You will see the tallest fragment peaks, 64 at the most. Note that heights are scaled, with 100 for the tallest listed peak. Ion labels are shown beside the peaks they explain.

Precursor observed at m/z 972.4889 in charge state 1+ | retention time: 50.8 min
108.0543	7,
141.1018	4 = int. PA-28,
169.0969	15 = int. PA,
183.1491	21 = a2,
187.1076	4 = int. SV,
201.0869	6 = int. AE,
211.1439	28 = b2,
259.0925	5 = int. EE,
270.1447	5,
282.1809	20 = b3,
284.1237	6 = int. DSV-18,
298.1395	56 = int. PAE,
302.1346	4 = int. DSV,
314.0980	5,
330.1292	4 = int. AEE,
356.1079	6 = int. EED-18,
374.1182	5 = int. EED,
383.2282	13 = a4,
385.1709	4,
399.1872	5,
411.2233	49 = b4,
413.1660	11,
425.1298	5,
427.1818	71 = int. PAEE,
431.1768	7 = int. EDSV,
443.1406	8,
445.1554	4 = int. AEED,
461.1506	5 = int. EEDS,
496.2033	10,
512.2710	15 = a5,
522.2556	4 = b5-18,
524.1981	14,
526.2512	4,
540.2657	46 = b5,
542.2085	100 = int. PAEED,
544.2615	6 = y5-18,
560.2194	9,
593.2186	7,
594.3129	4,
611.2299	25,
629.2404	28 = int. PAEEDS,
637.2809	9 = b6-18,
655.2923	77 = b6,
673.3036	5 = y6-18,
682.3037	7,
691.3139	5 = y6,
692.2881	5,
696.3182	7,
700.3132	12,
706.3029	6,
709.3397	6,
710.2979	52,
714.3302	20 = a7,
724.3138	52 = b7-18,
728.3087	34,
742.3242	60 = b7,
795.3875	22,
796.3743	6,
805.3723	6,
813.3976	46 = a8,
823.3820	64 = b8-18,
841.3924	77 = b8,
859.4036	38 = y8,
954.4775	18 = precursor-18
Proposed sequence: LPAEEDSVL (99%)
Monoisotopic mass: 971.4811 Da
Measured neutral mass: 971.482 Da
Order not fixed by the main ion series: none

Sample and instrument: Organism: Homo sapiens. W6/32 immunoprecipitation of MHC class I from CHAPS lysates, TFA elution, split onto C18 Sep-Pak with 5/20/35/50% ACN or sequential elution, C18 desalting; nanoLC (EASY-nLC 1200, C18-AQ, 44 min) on Orbitrap Exploris 480 / Q Exactive, DDA. Conditions of this sample: strain: LP-1; material: cell line MHC class I immunopeptides; extract: 35% acetonitrile C18 elution. Digestion enzyme: none used. The experiment used HCD for fragmentation.